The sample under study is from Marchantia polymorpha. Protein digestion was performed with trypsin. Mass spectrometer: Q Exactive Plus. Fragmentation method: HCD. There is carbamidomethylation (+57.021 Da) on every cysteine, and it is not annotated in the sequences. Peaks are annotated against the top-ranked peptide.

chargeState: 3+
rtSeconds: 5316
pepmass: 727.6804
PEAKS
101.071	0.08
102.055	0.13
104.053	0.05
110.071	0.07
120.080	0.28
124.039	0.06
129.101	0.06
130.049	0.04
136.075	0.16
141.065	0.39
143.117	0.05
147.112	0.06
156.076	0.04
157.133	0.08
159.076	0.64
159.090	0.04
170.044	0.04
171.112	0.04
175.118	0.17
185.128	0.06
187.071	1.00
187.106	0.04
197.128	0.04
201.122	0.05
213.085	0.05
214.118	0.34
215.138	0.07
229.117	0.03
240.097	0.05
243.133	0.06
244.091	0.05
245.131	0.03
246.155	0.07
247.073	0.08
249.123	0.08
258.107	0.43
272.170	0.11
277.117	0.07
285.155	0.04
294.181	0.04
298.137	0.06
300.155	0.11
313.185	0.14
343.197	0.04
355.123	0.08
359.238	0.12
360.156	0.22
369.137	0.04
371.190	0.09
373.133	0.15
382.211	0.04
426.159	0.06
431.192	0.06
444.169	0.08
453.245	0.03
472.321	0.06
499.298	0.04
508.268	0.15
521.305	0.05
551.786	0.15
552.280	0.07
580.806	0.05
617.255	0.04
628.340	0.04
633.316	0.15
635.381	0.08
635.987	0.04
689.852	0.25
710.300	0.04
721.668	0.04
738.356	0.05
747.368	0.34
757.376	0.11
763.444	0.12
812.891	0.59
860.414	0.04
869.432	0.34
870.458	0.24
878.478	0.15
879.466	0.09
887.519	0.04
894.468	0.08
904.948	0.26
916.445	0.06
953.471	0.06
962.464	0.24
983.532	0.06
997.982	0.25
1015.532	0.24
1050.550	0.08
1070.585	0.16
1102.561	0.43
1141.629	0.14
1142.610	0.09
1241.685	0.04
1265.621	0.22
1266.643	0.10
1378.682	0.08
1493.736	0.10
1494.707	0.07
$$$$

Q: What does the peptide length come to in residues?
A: Residues: 19.

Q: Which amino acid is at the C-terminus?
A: Residue: arginine (R).

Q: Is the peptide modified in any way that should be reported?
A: No, nothing to report.

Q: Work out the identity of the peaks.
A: immonium Q (101.071), immonium E (102.055), immonium M (104.053), immonium H (110.071), immonium Y (136.075), internal AL-CO (157.133), a2 (159.076), y1 (175.118), internal AL (185.128), b2 (187.071), internal DL-CO (201.122), internal DL (229.117), b3-H2O (240.097), internal DQ (244.091), internal LM (245.131), y2 (246.155), internal MD (247.073), b3 (258.107), internal DAL (300.155), b4-H2O (355.123), y3 (359.238), internal LMD (360.156), internal ADAL (371.190), b4 (373.133), b5-H2O (426.159), internal DALM (431.192), b5 (444.169), y4 (472.321), y8²⁺ (508.268), y9²⁺ (551.786), y10²⁺ (633.316), y5 (635.381), y11²⁺ (689.852), p-H2O³⁺ (721.668), y12²⁺ (747.368), y6 (763.444), y13²⁺ (812.891), y14²⁺ (869.432), y7 (878.478), y15²⁺ (904.948), y16²⁺ (962.464), y17²⁺ (997.982), y8 (1015.532), y9 (1102.561), y10 (1265.621), y12 (1493.736)

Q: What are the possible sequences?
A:
- GEADALMDLYSHDQYLLAR - near certain

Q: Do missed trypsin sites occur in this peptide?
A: No.

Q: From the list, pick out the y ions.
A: y1, y2, y3, y4, y5, y6, y7, y8, y9, y10, y11, y12, y13, y14, y15, y16 and y17.